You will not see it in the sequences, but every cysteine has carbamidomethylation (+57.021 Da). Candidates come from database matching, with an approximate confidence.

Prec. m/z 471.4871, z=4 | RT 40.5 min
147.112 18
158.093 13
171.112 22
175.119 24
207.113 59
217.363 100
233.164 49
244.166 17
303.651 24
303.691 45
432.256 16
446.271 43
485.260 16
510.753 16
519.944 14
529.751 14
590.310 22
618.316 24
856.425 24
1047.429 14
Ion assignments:
- y1-NH3, 158.09
- y1, 175.12
- a2, 233.16
- y3, 432.26
- y8++, 485.26
- y5, 618.32
- y7, 856.43
Possible sequences:
- LFPTGPDGELTHADKER, probability 90%
Molecular formula: C82H127N23O28 | Error: -1.5 ppm | Share of listed intensity explained: 29% | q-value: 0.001 | Protein: pullulanase (pulA, A0AAX1K2T8) | Position in protein: 628-644 | Observed mass: 1881.919 Da

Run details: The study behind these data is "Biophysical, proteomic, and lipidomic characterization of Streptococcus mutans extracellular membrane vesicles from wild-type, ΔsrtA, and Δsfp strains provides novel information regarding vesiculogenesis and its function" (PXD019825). Sample from Streptococcus mutans serotype C. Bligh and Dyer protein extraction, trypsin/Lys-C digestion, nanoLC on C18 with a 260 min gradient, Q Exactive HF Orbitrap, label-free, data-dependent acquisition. Conditions of this sample: material: cytoplasmic membrane; medium: Terleckyj defined medium; genotype: wild type. Protein digestion was performed with trypsin. Instrument used: Q Exactive HF.